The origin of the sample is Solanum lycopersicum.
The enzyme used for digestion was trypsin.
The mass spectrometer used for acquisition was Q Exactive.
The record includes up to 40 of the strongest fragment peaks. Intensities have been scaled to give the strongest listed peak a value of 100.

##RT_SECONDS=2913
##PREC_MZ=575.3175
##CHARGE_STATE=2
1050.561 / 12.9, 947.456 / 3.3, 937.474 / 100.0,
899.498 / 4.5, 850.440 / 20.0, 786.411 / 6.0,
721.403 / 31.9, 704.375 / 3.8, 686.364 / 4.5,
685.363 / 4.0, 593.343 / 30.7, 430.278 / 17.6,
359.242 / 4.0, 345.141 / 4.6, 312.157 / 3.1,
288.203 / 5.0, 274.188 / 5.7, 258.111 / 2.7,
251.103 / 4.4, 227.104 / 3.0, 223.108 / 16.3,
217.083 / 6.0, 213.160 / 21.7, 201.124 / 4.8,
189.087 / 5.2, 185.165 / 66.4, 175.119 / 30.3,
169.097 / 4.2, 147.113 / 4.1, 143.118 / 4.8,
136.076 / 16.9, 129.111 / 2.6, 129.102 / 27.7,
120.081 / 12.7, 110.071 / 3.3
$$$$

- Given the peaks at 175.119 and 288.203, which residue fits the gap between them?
  Spacing 113.084 -> leucine or isoleucine (L/I), residue mass 113.084.

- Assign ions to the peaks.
  imm(Y) at 136.076, y1 at 175.119, a2 at 185.165, internal SE-CO at 189.087, internal LS at 201.124, b2 at 213.160, internal SE at 217.083, internal EQ at 258.111, y2 at 288.203, internal SEQ at 345.141, y3 at 359.242, y4 at 430.278, y5 at 593.343, y6-NH3 at 704.375, y6 at 721.403, y7 at 850.440, y8 at 937.474, y9 at 1050.561

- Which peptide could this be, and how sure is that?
  VLSEQYAAIR, firm, 99%

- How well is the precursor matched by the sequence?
  +1.3 ppm, based on a calculated m/z of 575.3168.